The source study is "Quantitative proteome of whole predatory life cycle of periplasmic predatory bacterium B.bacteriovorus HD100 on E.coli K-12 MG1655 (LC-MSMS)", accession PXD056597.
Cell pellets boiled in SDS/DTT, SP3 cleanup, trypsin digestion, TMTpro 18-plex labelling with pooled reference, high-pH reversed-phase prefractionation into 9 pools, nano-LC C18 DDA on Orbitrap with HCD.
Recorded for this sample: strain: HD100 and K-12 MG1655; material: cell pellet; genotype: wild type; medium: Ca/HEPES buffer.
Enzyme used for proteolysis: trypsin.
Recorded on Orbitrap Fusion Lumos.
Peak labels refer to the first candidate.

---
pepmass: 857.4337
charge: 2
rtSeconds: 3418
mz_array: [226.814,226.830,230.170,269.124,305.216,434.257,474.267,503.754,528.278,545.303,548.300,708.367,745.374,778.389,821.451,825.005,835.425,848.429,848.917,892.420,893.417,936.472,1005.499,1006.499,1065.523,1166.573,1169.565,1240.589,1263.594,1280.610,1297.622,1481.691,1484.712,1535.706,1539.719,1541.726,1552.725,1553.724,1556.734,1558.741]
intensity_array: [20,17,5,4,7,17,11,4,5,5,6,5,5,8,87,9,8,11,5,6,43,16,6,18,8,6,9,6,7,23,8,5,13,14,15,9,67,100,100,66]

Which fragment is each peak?
474.27,y4
545.30,y5
708.37,y6
821.45,y7
936.47,y8
1065.52,y9
1166.57,y10
1280.61,y11
434.26,b1
548.30,b2
778.39,b4
893.42,b5
1006.50,b6
1169.57,b7
1297.62,b9
528.28,y5-NH3
1263.59,y11-NH3
848.43,parent-H2O++
848.92,parent-NH3++
305.22,tag ion

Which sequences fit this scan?
(tmtpro)-ENTEDLYAGIER
Match probability: 99%

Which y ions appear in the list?
y4, y5, y6, y7, y8, y9, y10 and y11.

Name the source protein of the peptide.
3-isopropylmalate dehydrogenase (leuB, Q6MNJ0), residues 117 to 128.